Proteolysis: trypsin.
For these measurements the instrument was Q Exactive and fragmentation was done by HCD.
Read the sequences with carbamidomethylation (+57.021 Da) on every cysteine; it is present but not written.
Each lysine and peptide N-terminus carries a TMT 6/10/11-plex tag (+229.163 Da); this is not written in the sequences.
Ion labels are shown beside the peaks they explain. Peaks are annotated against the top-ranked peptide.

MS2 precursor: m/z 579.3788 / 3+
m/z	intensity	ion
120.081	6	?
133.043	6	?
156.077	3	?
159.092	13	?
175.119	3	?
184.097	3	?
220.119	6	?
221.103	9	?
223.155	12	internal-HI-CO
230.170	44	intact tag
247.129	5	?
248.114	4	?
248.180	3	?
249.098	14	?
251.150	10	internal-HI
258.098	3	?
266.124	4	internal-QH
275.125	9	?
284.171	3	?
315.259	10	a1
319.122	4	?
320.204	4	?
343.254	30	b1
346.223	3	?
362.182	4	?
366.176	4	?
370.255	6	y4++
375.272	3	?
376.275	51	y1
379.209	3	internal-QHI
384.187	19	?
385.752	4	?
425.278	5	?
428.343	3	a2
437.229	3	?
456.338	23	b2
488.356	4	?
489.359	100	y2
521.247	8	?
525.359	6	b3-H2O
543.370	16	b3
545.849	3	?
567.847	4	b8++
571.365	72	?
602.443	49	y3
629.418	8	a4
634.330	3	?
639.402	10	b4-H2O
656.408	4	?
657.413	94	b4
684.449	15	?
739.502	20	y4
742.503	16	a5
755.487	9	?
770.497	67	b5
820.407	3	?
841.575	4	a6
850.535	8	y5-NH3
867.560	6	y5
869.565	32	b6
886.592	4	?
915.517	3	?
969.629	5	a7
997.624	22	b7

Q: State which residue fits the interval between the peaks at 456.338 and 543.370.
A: The observed gap, 87.032, agrees with the residue mass of serine (S), 87.032.

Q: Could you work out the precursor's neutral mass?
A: 1735.115 Da, which is the difference m/z − 1.00728 multiplied by 3.

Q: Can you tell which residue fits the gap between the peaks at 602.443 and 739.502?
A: Difference 137.059, in line with histidine (H) (residue mass 137.059).

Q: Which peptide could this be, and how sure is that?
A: ILSNLVQHILK
ID confidence: 99%

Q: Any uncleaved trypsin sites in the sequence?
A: No.